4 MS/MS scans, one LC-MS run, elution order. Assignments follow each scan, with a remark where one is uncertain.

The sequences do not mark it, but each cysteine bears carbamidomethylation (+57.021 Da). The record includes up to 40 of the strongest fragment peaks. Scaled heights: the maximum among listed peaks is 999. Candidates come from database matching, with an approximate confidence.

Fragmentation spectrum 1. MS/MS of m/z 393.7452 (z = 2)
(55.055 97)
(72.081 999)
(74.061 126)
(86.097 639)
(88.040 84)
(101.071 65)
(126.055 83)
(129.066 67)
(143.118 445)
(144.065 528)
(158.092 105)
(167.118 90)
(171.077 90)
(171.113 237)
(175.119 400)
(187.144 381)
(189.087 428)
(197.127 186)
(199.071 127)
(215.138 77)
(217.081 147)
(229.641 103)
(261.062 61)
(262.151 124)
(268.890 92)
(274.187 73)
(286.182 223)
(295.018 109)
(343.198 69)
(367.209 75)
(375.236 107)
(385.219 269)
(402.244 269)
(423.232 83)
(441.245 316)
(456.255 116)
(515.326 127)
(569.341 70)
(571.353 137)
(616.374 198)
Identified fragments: none
Likeliest peptide: unknown

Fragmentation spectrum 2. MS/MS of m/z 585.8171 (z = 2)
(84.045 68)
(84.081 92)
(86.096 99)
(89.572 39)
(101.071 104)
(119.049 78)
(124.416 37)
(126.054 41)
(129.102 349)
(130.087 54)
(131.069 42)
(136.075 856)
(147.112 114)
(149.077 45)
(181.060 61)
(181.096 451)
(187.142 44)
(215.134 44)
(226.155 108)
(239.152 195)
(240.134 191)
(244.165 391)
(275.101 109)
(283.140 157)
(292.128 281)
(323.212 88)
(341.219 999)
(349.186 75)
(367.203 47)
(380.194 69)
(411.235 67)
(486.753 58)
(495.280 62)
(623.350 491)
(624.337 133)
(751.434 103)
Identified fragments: y1+ = 147.112, y2+ = 244.165, y3+ = 341.219, y6+ = 623.350, b2+ = 292.128, y1-H2O+ = 129.102, y1-NH3+ = 130.087, y2-H2O+ = 226.155, b2-NH3+ = 275.101, int. PGQ = 283.140, int. PGQP = 380.194, int. QKPG = 411.235, imm Q-NH3 = 84.045, imm K-NH3 = 84.081, imm Q = 101.071, imm Y = 136.075
Likeliest peptide: YQQKPGQPPK
Confidence: 0.99
Chemical formula: C53H83N15O15; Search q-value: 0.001; Specificity: one end was not made by the enzyme; Order taken from the database: Y1-Q2, Q3-K4, P5-Q7

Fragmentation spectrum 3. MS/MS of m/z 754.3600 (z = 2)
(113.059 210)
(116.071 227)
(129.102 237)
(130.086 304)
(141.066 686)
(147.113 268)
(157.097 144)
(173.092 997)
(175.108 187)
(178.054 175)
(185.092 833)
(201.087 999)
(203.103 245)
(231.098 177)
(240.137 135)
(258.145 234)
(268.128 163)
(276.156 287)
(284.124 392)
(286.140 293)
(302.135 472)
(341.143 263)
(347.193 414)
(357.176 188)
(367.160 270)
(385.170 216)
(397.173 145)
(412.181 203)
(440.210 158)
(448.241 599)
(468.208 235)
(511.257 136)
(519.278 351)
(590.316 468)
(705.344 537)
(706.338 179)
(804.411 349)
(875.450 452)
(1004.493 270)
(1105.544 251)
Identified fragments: y1+ = 147.113, y2+ = 276.156, y3+ = 347.193, y4+ = 448.241, y5+ = 519.278, y6+ = 590.316, y7+ = 705.344, y8+ = 804.411, y9+ = 875.450, y10+ = 1004.493, y11+ = 1105.544, b2+ = 201.087, b3+ = 302.135, y1-H2O+ = 129.102, y1-NH3+ = 130.086, y2-H2O+ = 258.145, b3-H2O+ = 284.124, b4-H2O+ = 385.170, a2+ = 173.092, int. TT-CO = 175.108, int. TT-H2O = 185.092, int. TT = 203.103, int. TE = 231.098, int. AVD = 286.140, int. AVDA = 357.176
Likeliest peptide: GE(+14.02)TTTEAVDAATAEK
Confidence: 0.90
Chemical formula: C61H102N16O28; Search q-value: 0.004; Species: Streptococcus sp.; Order taken from the database: G1-E2

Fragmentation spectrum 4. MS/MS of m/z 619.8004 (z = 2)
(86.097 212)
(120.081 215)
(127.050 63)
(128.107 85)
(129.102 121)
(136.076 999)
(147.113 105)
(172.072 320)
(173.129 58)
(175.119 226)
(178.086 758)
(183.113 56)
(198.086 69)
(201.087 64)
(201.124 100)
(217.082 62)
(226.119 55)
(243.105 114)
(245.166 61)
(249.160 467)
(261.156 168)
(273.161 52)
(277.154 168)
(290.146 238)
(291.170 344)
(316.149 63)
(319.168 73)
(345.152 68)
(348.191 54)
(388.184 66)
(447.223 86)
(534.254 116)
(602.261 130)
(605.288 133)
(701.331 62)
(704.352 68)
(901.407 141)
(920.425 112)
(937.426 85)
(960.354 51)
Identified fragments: y1+ = 147.113, y2+ = 261.156, y4+ = 447.223, y5+ = 534.254, y6+ = 605.288, y7+ = 704.352, y9+ = 920.425, b2+ = 319.168, y1-H2O+ = 129.102, b3-H2O+ = 388.184, a1+ = 178.086, a2+ = 291.170, int. LS-CO = 173.129, int. LS-H2O = 183.113, int. LS = 201.124, int. SE = 217.082, int. SEV = 316.149, imm L/I = 86.097, imm Y = 136.076
Likeliest peptide: (+42.01)-YLSEVASGENK
Confidence: 0.85
Chemical formula: C53H83N13O21; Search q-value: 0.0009; Species: Mus musculus; Order taken from the database: Y1-L2, S3-E4, G8-E9

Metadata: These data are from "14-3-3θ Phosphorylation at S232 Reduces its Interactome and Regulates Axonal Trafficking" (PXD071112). The sample was taken from Mus musculus. Sample details: material: cerebral cortex; genotype: Cre control; sex: male; time: 3 months of age; extract: anti-14-3-3θ immunoprecipitation. Proteolytic enzyme: trypsin. Precursors were fragmented using HCD; instrument: LTQ Orbitrap Velos.